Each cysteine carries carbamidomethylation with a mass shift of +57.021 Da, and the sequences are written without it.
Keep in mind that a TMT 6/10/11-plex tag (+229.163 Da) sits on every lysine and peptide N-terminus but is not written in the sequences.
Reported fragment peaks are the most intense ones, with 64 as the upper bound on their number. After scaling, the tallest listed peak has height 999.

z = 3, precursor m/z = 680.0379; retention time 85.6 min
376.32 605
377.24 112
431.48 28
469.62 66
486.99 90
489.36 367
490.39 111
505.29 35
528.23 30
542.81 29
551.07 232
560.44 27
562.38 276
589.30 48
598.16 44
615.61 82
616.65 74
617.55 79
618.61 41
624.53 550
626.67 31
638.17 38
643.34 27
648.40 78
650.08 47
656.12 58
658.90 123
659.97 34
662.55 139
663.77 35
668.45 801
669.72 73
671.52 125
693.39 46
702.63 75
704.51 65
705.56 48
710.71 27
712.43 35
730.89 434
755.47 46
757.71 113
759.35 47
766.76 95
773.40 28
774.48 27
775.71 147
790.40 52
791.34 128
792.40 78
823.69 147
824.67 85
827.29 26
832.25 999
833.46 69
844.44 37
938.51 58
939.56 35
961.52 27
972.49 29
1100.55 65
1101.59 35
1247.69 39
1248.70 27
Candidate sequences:
1. GLQDSNQQFSSQLK [confident]
Matched intensity: 55%
From protein: Uncharacterized protein (PAPYR_5296, A0ABQ8UHS0)
Location: 2039-2052
Species: Paratrimastix pyriformis
Measured neutral mass: 2037.092 Da
Order not fixed by the main ion series: G1-Q3, S5-N6
Identified fragments: y1 (376.32); y2 (489.36); y3 (617.55); y4 (704.51); y5 (791.34); y6 (938.51); y8^2+ (598.16); b3 (528.23); b4 (643.34); b6 (844.44); b7 (972.49); b7^2+ (486.99); b8 (1100.55); b8^2+ (551.07); b9 (1247.69); b9^2+ (624.53); b12^2+ (775.71); b13^2+ (832.25); b5-H2O (712.43); b9-H2O^2+ (615.61); b10-H2O^2+ (658.90); y1 M+1 (377.24); y2 M+1 (490.39); y3 M+1 (618.61); y5 M+1 (792.40); y6 M+1 (939.56); b8 M+1 (1101.59); b9 M+1 (1248.70)

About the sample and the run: The sample analysed here came from Paratrimastix pyriformis. Sample details: material: cells; tmt channels: differential centrifugation subcellular fractions (LOPIT). Digestion of the proteins employed trypsin. Acquisition: CID on Orbitrap Fusion. Fragment m/z values are accurate only to about 0.5.